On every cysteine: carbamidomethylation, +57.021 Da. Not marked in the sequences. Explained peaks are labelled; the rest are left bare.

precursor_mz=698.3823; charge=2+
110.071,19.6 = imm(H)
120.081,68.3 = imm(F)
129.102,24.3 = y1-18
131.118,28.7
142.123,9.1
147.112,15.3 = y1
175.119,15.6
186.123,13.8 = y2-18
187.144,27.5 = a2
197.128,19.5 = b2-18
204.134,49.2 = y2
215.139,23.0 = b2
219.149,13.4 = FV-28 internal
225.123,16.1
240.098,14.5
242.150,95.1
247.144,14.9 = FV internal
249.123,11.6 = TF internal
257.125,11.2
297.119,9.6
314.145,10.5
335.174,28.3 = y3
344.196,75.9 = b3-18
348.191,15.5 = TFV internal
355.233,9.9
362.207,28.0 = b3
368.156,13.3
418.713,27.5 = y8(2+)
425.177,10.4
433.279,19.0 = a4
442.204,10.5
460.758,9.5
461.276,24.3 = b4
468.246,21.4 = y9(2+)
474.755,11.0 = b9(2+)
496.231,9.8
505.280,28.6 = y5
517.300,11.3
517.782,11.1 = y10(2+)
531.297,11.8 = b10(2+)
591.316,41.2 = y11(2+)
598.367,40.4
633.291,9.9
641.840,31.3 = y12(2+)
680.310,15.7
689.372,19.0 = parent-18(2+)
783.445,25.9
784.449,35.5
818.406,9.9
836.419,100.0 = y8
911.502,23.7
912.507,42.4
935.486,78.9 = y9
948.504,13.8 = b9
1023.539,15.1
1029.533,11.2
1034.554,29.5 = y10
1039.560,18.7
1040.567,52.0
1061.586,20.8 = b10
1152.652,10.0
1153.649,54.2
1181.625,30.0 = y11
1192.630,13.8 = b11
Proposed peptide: LTFVVHGHGLMGK - very high, 99%
Precursor mass error: +0.6 ppm; Matched intensity: 60%; Order not fixed by the main ion series: H6-H8
Probable co-eluting peptide: LQIQQGQPQVVR (2+, m/z 697.40): 175.119 = y1; 242.150 = b2; 355.233 = b3; 598.367 = y5; 783.445 = y7; 911.502 = y8; 1039.560 = y9; 1152.652 = y10

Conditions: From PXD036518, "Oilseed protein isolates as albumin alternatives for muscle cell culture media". Sample details: organism: Brassica napus; material: rapeseed protein isolate; extract: alkaline extraction, acid precipitation, soluble at pH 7.2, ultrafiltration 3 kDa. The enzyme used for digestion was trypsin. How were the spectra acquired? On Orbitrap Exploris 480, using HCD.